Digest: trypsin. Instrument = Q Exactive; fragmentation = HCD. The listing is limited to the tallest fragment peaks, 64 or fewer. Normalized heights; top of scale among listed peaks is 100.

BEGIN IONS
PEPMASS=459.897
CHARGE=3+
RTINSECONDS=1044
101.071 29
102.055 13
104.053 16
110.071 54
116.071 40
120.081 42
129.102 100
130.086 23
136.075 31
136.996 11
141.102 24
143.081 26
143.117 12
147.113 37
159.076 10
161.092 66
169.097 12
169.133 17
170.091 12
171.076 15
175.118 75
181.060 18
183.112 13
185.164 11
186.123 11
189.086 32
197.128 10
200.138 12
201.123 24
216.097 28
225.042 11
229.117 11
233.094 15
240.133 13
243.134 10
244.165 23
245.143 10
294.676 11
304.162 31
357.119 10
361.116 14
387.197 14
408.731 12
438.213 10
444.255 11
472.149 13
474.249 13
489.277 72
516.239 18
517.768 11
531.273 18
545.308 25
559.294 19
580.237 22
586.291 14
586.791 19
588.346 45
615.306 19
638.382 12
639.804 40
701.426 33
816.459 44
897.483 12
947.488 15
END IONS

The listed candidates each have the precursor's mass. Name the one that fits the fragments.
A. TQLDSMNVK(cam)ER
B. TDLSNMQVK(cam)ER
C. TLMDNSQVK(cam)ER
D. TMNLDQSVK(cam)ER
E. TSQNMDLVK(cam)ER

The answer is E. For the b and y ions, the match counts are 6 for A, 6 for B, 6 for C, 7 for D and 13 for E.

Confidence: 0.90
Explained peaks: 175.118: y1 | 304.162: y2 | 489.277: y3 | 245.143: y3++ | 588.346: y4 | 294.676: y4++ | 701.426: y5 | 816.459: y6 | 408.731: y6++ | 947.488: y7 | 474.249: y7++ | 531.273: y8++ | 189.086: b2 | 586.291: y9-H2O++ | 586.791: y9-NH3++ | 171.076: b2-H2O | 161.092: a2 | 361.116: internal NMD | 101.071: imm Q | 102.055: imm E | 104.053: imm M